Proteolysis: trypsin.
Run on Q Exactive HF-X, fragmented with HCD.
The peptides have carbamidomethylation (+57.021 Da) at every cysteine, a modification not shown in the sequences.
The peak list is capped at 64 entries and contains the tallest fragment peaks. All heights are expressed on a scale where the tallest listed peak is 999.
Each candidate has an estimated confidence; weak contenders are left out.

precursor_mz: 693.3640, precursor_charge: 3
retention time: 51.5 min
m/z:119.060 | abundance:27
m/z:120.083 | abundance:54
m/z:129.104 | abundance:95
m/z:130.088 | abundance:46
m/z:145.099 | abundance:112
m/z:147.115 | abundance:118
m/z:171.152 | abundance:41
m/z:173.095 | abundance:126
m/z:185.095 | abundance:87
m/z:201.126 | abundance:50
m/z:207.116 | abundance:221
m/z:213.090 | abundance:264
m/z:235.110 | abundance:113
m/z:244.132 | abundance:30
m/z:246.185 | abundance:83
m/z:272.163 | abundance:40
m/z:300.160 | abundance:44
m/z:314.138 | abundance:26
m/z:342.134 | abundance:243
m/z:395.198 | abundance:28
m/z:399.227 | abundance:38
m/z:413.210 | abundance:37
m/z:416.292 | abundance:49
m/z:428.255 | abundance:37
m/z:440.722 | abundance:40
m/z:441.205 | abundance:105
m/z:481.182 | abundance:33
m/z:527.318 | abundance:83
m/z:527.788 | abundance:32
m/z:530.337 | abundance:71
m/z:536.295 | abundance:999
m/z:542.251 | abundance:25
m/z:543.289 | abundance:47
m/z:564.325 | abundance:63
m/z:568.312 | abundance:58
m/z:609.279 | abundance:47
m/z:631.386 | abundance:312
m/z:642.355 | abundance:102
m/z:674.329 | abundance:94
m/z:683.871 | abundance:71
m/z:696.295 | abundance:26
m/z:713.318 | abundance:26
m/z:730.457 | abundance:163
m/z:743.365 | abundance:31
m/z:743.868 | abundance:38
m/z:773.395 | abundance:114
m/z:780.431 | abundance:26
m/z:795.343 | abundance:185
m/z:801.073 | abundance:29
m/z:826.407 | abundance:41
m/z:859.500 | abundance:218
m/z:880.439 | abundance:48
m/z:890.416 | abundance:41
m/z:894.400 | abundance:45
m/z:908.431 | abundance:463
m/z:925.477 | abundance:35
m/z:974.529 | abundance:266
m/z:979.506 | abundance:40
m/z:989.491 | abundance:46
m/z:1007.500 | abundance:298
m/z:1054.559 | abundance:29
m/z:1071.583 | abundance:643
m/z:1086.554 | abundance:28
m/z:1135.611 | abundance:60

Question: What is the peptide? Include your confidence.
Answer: SFMDKGELVPDEVTNGIVK, probability 99%

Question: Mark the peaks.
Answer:
immonium F	120.083
y1-H2O+	129.104
y1-NH3+	130.088
y1+	147.115
internal-PD-CO	185.095
internal-VT	201.126
a2+	207.116
internal-PD	213.090
b2+	235.110
internal-DK	244.132
y2+	246.185
internal-GEL	300.160
internal-PDE	342.134
internal-GELV	399.227
y4+	416.292
internal-KGEL	428.255
internal-VPDE	441.205
b4+	481.182
y5+	530.337
y10++	536.295
internal-PDEVT	542.251
b5+	609.279
y6+	631.386
y7+	730.457
b7+	795.343
y8+	859.500
a8+	880.439
b8-H2O+	890.416
b8+	908.431
y9+	974.529
a9+	979.506
b9-H2O+	989.491
b9+	1007.500
y10-NH3+	1054.559
y10+	1071.583
b10-H2O+	1086.554

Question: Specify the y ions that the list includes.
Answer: y1, y2, y4, y5, y6, y7, y8, y9 and y10.

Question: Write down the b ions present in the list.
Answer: b2, b4, b5, b7, b8 and b9.

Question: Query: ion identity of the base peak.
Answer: Ion: y10++. m/z: 536.295. Corresponds to the last 10 residues (PDEVTNGIVK), charge 2+.

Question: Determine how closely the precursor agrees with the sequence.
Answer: Calculation gives m/z 693.3540, hence an error of +14.4 ppm.